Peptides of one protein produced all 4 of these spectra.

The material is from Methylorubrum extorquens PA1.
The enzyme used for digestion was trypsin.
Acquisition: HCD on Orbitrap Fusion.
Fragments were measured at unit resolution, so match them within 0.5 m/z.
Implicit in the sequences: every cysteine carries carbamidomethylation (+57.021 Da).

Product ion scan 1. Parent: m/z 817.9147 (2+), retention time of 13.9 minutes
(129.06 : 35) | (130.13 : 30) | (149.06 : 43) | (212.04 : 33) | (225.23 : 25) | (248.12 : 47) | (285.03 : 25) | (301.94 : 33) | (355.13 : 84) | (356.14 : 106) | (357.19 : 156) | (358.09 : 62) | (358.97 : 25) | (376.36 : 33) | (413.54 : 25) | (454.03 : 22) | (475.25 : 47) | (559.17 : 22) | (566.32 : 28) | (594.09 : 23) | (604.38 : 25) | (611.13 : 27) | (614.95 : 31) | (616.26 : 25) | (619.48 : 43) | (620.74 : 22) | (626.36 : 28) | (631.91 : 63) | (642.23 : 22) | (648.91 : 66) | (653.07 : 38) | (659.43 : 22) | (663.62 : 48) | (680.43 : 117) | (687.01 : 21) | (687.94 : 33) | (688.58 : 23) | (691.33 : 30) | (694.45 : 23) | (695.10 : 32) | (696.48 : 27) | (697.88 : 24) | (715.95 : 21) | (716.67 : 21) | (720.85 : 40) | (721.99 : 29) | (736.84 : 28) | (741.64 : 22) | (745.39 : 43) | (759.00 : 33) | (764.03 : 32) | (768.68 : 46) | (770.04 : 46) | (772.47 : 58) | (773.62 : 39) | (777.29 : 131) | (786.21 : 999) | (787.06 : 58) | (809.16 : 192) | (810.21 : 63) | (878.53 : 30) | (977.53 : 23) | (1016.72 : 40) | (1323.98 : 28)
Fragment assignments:
m/z 809.16: parent-H2O^2+
m/z 680.43: y12^2+
m/z 475.25: a4
m/z 619.48: y6
m/z 745.39: b6
m/z 1016.72: b8
m/z 129.06: y1-H2O
m/z 376.36: y4
m/z 604.38: a5
Proposed sequence: M(ox)KLNEIRDNEGATK
Certainty: 95%

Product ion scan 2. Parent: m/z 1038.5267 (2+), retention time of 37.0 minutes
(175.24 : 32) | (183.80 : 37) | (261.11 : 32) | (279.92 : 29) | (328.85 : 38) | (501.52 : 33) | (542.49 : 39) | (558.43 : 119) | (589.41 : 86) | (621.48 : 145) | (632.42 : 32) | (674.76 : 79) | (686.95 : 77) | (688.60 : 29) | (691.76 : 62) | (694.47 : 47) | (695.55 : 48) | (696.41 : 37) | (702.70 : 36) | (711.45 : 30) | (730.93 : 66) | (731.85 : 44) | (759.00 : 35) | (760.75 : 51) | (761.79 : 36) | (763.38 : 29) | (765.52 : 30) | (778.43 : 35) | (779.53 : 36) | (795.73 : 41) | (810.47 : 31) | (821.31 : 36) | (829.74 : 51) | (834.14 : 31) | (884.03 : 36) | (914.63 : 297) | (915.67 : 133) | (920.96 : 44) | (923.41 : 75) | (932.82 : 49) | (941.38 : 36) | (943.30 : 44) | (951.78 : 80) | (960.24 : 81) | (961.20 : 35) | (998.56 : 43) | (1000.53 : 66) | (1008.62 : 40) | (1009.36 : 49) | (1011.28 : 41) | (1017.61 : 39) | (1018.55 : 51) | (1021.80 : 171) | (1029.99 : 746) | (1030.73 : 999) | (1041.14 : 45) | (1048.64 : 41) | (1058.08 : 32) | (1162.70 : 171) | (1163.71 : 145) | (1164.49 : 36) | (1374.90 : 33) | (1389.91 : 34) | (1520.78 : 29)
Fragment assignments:
m/z 1029.99: parent-H2O^2+
m/z 914.63: y8
m/z 1162.70: b10
m/z 1163.71: b10 13C
m/z 915.67: y8 13C
m/z 558.43: y5
m/z 589.41: b5
m/z 951.78: b17^2+ or y17-H2O^2+
m/z 1389.91: b12
m/z 1374.90: y12
m/z 175.24: y1
Proposed sequence: RGFNNIHAHDLNEVNLGR
Certainty: 99%

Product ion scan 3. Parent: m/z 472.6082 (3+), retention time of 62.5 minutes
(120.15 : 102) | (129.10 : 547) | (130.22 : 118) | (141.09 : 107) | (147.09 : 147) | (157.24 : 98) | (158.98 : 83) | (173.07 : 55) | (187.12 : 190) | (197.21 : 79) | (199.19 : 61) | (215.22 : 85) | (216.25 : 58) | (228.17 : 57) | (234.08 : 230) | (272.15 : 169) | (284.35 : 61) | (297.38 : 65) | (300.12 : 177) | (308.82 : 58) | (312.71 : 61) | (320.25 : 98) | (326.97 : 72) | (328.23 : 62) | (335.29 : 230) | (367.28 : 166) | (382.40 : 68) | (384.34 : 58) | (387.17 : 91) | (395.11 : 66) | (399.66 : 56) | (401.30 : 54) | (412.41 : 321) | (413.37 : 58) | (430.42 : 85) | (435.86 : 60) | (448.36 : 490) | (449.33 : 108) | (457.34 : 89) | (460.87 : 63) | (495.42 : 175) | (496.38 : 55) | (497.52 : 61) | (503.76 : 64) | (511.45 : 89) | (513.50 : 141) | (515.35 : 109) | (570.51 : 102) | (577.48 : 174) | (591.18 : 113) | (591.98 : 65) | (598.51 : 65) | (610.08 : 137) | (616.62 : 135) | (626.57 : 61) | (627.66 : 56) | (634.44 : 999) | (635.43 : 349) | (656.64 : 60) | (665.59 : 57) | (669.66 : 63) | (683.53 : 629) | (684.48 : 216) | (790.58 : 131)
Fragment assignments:
m/z 634.44: y6
m/z 683.53: b7
m/z 129.10: y1-H2O
m/z 448.36: y4
m/z 335.29: y3
m/z 234.08: y2
m/z 684.48: b7 13C
m/z 495.42: b5-H2O
m/z 577.48: y5
m/z 272.15: b3
m/z 367.28: y7^2+
m/z 147.09: y1
m/z 513.50: b5
m/z 790.58: y8
m/z 449.33: y4 13C
m/z 430.42: y4-H2O
m/z 173.07: b2
Proposed sequence: DGVKLLGVGELTSK
Certainty: 99%

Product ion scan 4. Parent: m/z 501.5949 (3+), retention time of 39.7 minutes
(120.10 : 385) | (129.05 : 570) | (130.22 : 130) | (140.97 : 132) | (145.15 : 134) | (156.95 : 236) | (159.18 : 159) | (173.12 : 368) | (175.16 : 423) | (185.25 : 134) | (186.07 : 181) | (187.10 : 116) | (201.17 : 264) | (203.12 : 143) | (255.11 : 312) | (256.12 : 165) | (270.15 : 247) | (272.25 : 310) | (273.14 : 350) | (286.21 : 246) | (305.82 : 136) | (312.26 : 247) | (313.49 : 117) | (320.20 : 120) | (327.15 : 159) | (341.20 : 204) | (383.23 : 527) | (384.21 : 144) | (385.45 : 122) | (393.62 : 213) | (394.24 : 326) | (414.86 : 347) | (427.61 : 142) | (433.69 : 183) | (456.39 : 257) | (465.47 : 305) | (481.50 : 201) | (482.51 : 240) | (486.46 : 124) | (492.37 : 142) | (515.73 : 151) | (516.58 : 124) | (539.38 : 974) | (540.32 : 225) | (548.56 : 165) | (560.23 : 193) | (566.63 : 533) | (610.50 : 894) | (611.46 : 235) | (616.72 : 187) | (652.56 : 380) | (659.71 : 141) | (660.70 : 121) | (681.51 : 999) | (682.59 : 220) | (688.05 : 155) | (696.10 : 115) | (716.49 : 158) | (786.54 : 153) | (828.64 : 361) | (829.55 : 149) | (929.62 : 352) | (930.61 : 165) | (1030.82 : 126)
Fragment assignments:
m/z 681.51: y7
m/z 539.38: y5
m/z 610.50: y6
m/z 129.05: b2
m/z 566.63: y11^2+
m/z 383.23: y3
m/z 175.16: y1
m/z 120.10: Imm-F
m/z 828.64: y8
m/z 929.62: y9
m/z 273.14: b4
m/z 414.86: y8^2+
m/z 255.11: b4-H2O
m/z 465.47: y9^2+
m/z 312.26: y2
m/z 482.51: y4
m/z 611.46: y6 13C
m/z 540.32: y5 13C
m/z 682.59: y7 13C
m/z 186.07: b3
m/z 930.61: y9 13C
m/z 716.49: y15^2+
m/z 688.05: y14^2+
m/z 515.73: y10^2+
m/z 829.55: y8 13C
m/z 384.21: y3 13C
m/z 659.71: y13^2+
m/z 305.82: y6^2+
Proposed sequence: AGGSVTTTFAAGVAHR
Certainty: 99%

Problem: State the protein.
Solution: Large ribosomal subunit protein uL15 (rplO, A9W4S1).

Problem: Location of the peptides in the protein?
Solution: MKLNEIRDNEGATK (1-14), RGFNNIHAHDLNEVNLGR (63-80), DGVKLLGVGELTSK (112-125), AGGSVTTTFAAGVAHR (144-159).

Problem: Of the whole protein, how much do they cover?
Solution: Covered: 62 of 169 residues = 37%.